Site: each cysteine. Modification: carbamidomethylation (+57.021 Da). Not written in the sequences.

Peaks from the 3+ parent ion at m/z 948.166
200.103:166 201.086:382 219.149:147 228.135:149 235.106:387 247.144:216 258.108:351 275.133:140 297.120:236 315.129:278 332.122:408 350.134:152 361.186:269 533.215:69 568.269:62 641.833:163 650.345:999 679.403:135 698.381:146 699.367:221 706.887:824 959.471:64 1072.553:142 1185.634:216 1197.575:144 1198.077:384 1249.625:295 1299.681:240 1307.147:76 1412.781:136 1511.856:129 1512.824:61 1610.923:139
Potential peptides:
1) VFNMNKPGALLNIVVGGAEGTLIEEGQA selected as M+1	0.90
Mods: none; Measured neutral mass: 2841.476 Da (M+1 peak); Order not shown by the fragments: V1-F2, M4-A9, G16-I23, G26-A28
What each peak is:
200.103 166 y2-H2O
201.086 382 y2-NH3
219.149 147 a2
228.135 149 LN internal
235.106 387 unknown
247.144 216 b2
258.108 351 y3-NH3
275.133 140 y3
297.120 236 EGQ-H2O internal
315.129 278 EGQ internal
332.122 408 unknown
350.134 152 unknown
361.186 269 b3
533.215 69 y5
568.269 62 unknown
641.833 163 b12-NH3^2+
650.345 999 b12^2+
679.403 135 unknown
698.381 146 b13-NH3^2+
699.367 221 unknown
706.887 824 b13^2+
959.471 64 b9
1072.553 142 b10
1185.634 216 b11
1197.575 144 unknown
1198.077 384 unknown
1249.625 295 unknown
1299.681 240 b12
1307.147 76 unknown
1412.781 136 b13
1511.856 129 b14
1512.824 61 unknown
1610.923 139 b15

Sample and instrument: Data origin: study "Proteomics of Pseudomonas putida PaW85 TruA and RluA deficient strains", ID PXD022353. Species sampled: Pseudomonas putida KT2440. Conditions of this sample: strain: PaW85 (KT2440 isogenic); material: whole cells; genotype: wild type; medium: M9 glucose + casamino acids; time: mid-log phase. Protease used: trypsin. Mass spectrometer: LTQ Orbitrap XL.